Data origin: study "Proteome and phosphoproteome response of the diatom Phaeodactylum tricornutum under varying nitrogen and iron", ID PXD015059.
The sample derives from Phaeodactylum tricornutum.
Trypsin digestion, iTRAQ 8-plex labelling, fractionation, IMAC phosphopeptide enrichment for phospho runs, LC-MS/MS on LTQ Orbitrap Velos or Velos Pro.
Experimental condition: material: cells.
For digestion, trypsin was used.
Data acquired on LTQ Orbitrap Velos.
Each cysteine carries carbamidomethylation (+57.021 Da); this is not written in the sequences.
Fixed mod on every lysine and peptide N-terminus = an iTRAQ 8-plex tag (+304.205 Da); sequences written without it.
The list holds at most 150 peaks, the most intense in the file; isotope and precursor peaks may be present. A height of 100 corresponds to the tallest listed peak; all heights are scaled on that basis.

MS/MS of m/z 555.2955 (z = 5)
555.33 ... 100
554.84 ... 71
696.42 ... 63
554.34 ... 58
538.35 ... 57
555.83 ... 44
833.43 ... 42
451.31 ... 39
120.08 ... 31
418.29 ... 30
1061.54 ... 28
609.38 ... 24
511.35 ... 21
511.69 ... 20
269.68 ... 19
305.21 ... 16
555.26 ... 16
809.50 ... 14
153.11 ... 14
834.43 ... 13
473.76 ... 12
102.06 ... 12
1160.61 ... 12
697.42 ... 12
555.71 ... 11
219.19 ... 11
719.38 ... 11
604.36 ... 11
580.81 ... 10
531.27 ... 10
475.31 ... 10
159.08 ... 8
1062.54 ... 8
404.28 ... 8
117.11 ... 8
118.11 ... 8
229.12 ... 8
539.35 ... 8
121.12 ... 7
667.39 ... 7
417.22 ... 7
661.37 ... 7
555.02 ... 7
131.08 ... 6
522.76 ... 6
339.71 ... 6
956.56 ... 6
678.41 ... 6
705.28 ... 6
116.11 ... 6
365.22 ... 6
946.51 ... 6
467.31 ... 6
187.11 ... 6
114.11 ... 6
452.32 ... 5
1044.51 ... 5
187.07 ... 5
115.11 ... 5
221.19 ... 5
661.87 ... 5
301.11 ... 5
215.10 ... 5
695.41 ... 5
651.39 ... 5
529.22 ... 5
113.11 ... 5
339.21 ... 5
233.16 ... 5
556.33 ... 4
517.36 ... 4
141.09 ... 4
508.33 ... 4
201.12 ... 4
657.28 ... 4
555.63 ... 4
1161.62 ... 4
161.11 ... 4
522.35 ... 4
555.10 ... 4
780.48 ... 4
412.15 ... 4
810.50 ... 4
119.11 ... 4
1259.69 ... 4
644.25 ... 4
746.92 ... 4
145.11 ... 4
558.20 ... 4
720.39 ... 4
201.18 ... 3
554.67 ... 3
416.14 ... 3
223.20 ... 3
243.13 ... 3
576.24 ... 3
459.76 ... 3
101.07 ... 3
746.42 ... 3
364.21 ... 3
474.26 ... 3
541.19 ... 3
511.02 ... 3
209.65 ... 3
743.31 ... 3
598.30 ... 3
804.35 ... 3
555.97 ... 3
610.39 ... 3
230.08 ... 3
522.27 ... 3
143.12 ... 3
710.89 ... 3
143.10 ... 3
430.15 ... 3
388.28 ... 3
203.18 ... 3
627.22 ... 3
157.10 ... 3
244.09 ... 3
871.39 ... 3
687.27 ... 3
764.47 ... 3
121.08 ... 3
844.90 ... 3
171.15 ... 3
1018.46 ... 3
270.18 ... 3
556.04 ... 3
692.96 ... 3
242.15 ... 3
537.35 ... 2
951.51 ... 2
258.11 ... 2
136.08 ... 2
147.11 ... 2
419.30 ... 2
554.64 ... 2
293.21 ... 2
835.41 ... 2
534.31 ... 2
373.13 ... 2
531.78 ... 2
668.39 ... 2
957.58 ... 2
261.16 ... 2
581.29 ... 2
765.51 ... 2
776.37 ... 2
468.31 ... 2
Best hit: LGEDNIN(deam)VVEGNEQFISASK, probability 0.99
Modifications: deamidation on N7
Calculated monoisotopic mass: 2771.4439 Da
Mass error: -1.0 ppm
Explained intensity: 46%
Backbone bonds with an ion: 15 of 19
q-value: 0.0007
Order not fixed by the main ion series: E10-Q14
Peak assignments: 101.07 [Q immonium], 102.06 [E immonium], 113.11 [tag reporter], 114.11 [tag reporter], 115.11 [tag reporter], 116.11 [tag reporter], 117.11 [tag reporter], 118.11 [tag reporter], 119.11 [tag reporter], 121.12 [tag reporter], 131.08 [int(SA-CO)], 159.08 [int(SA)], 187.07 [int(GE)], 187.11 [int(N(deam)V-CO)], 201.12 [int(IS)], 215.10 [int(N(deam)V)], 229.12 [int(IN(deam))], 230.08 [int(DN)], 258.11 [int(EQ)], 261.16 [y_2-NH3^2], 269.68 [y_2^2], 270.18 [y_2^2 13C], 301.11 [int(EGN)], 305.21 [cleaved tag], 339.71 [y_4-H2O^2], 416.14 [int(GEDN)], 418.29 [b_1], 419.30 [b_1 13C], 430.15 [int(EGNE)], 451.31 [y_1], 452.32 [y_1 13C], 475.31 [b_2], 534.31 [y_7-NH3^2], 538.35 [y_2], 539.35 [y_2 13C], 604.36 [b_3], 609.38 [y_3], 610.39 [y_3 13C], 678.41 [y_4-H2O], 696.42 [y_4], 697.42 [y_4 13C], 719.38 [b_4], 720.39 [b_4 13C], 809.50 [y_5], 810.50 [y_5 13C], 833.43 [b_5], 834.43 [b_5 13C], 946.51 [b_6], 956.56 [y_6], 1044.51 [b_7-NH3], 1061.54 [b_7], 1062.54 [b_7 13C], 1160.61 [b_8], 1161.62 [b_8 13C], 1259.69 [b_9]